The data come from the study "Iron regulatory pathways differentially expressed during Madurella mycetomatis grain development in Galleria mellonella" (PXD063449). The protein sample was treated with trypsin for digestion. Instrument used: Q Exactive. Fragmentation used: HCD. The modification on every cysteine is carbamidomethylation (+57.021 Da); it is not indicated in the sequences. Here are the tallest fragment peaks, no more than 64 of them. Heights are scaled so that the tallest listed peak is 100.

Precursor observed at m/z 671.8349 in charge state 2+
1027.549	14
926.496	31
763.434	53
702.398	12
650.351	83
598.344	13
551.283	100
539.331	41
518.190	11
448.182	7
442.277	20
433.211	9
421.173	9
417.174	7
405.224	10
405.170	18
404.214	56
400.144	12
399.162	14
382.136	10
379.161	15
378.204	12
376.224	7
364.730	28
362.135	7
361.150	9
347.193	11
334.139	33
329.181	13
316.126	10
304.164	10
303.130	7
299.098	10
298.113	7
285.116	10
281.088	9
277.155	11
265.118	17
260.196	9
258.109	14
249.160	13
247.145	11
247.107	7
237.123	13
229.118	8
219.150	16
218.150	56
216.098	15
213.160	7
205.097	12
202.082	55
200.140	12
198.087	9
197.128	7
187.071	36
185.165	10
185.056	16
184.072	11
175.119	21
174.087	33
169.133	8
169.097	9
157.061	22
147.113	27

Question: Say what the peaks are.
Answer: y1 (147.11); y2 (218.15); y3 (347.19); y4 (404.21); y5 (551.28); y6 (650.35); y7 (763.43); y8 (926.50); y9 (1027.55); b2 (202.08); b3 (316.13); b4 (417.17); y2-H2O (200.14); y3-H2O (329.18); b2-H2O (184.07); b2-NH3 (185.06); b3-H2O (298.11); b3-NH3 (299.10); b4-H2O (399.16); b4-NH3 (400.14); a2 (174.09); internal IV-CO (185.17); internal GE (187.07); internal NT-H2O (198.09); internal FG (205.10); internal IV (213.16); internal NT (216.10); internal VF-CO (219.15); internal TY-CO (237.12); internal TY-H2O (247.11); internal VF (247.15); internal YI-CO (249.16); internal GEA (258.11); internal TY (265.12); internal YI (277.16); internal SNT (303.13); internal VFG (304.16); internal FGE (334.14); internal NTY-H2O (361.15); internal YIV (376.22); internal TYI (378.20); internal NTY (379.16); internal VFGE (433.21)

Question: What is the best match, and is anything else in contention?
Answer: NSNTYIVFGEAK [0.99]

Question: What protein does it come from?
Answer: Nascent polypeptide-associated complex subunit alpha (MMYC01_209027, A0A175VTF2), residues 95 to 106.